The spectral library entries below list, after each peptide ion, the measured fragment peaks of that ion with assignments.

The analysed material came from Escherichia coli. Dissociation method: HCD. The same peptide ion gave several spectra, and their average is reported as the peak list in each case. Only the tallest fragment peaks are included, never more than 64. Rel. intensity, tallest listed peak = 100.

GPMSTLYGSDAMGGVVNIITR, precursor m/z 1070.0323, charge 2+
104.0532 ... 7.6 imm. M; 127.0867 ... 10.6 a2; 136.0759 ... 13.2 imm. Y; 155.0814 ... 15.6 b2; 175.1192 ... 16.8 y1; 207.1130 ... 19.0; 227.1029 ... 12.5; 276.1666 ... 18.0 y2
286.1215 ... 11.5 b3; 296.1968 ... 13.8; 298.1214 ... 6.8 int PMS-H2O; 303.4457 ... 36.7; 316.1326 ... 6.5 int PMS; 338.2068 ... 22.1; 355.1429 ... 7.4 b4-H2O; 373.1522 ... 8.6 b4
389.2511 ... 23.5 y3; 440.2337 ... 7.3; 456.1899 ... 10.8 b5-H2O; 474.2022 ... 8.9 b5; 502.3355 ... 8.0 y4; 551.2636 ... 19.2; 559.2883 ... 12.4 a6; 569.2748 ... 15.4 b6-H2O
587.2857 ... 16.5 b6; 616.3768 ... 21.6 y5; 714.3266 ... 14.2; 715.4464 ... 18.3 y6; 732.3375 ... 14.4 b7-H2O; 750.3444 ... 7.9 b7; 835.9117 ... 19.9; 871.5348 ... 13.0 y8
928.5576 ... 53.6 y9; 962.5549 ... 12.5; 1052.5177 ... 9.4; 1059.5944 ... 30.9 y10; 1061.0291 ... 15.5 p-H2O^2; 1130.6342 ... 33.8 y11; 1245.6550 ... 22.6 y12; 1332.6885 ... 24.5 y13
1389.7152 ... 100.0 y14; 1552.7809 ... 61.8 y15; 1665.8436 ... 14.5 y16
Reliability: secure

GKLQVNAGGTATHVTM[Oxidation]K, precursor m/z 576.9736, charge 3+
129.1031 ... 100.0 y1-H2O; 166.1150 ... 26.9; 169.0980 ... 12.0 b2-NH3; 175.1202 ... 9.3; 185.1665 ... 25.8; 186.1248 ... 47.7 b2; 213.1613 ... 18.6; 239.0962 ... 17.4
242.1515 ... 28.8; 281.1992 ... 25.0 b3-H2O; 285.0133 ... 13.8; 294.1484 ... 8.6 y2; 297.1589 ... 8.8; 299.0653 ... 19.0; 299.2101 ... 16.8 b3; 302.0526 ... 17.0
302.8020 ... 8.4; 351.6884 ... 10.3; 355.0732 ... 90.5; 380.1753 ... 8.4; 395.1963 ... 20.8 y3; 484.2448 ... 9.6; 494.2695 ... 11.4 y4; 506.2542 ... 9.7
509.7554 ... 19.0 y10^2; 555.2982 ... 12.6; 555.9742 ... 14.2; 566.2845 ... 13.9; 570.9695 ... 18.3 p-H2O^3; 593.2942 ... 10.5 y12-H2O^2; 602.3002 ... 9.6 y12^2; 631.3282 ... 15.0 y5
634.8075 ... 21.6; 651.8315 ... 15.3 y13^2; 668.3669 ... 10.7; 676.3336 ... 11.0; 676.8365 ... 16.5; 688.0263 ... 12.9; 706.8577 ... 11.3 y14-H2O^2; 707.3535 ... 14.3 y14-NH3^2
725.7285 ... 17.2; 725.8636 ... 18.6; 726.3712 ... 22.2; 732.3756 ... 13.3 y6; 757.8775 ... 10.6; 758.3694 ... 14.4; 954.5113 ... 16.7 y10-CH4SO; 1018.5079 ... 16.8 y10
1026.5382 ... 8.7; 1203.5957 ... 16.7 y12
Reliability: secure

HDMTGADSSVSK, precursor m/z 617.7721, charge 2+
120.7465 ... 6.7; 129.0928 ... 7.9; 129.1023 ... 50.3 y1-H2O; 130.0862 ... 14.7 y1-NH3; 138.0666 ... 8.5; 145.0498 ... 19.4; 147.1129 ... 34.5 y1; 154.9387 ... 7.5
175.1188 ... 41.8; 181.1091 ... 26.1; 186.0874 ... 22.4; 216.1340 ... 22.1 y2-H2O; 224.2937 ... 10.4; 234.1455 ... 56.5 y2; 237.1350 ... 9.0; 253.0932 ... 100.0 b2
255.1540 ... 9.0; 257.1243 ... 17.6; 257.9756 ... 8.4; 285.8602 ... 9.3; 302.5208 ... 29.5; 304.5440 ... 9.1; 341.1119 ... 21.8; 344.0858 ... 34.8
366.1218 ... 24.9 b3-H2O; 374.0957 ... 9.8; 384.1328 ... 19.9 b3; 420.2443 ... 10.9 y4; 425.1140 ... 19.2; 455.1225 ... 16.1; 501.2054 ... 12.1 b10^2; 506.1372 ... 17.3
507.2784 ... 28.9 y5; 586.2343 ... 13.0; 587.2455 ... 12.0; 591.3186 ... 9.2; 595.2406 ... 22.7; 600.2643 ... 25.0; 608.7625 ... 22.9 p-H2O^2; 613.2432 ... 12.1 b6
728.2662 ... 19.1 b7; 750.3592 ... 18.8 y8; 772.4108 ... 15.0; 821.2609 ... 9.5; 851.4122 ... 20.7 y9; 884.3165 ... 23.8 b9-H2O; 902.3197 ... 11.6 b9; 982.4492 ... 53.2 y10
983.4342 ... 17.8; 1030.4265 ... 10.4; 1097.4791 ... 29.4 y11
Reliability: secure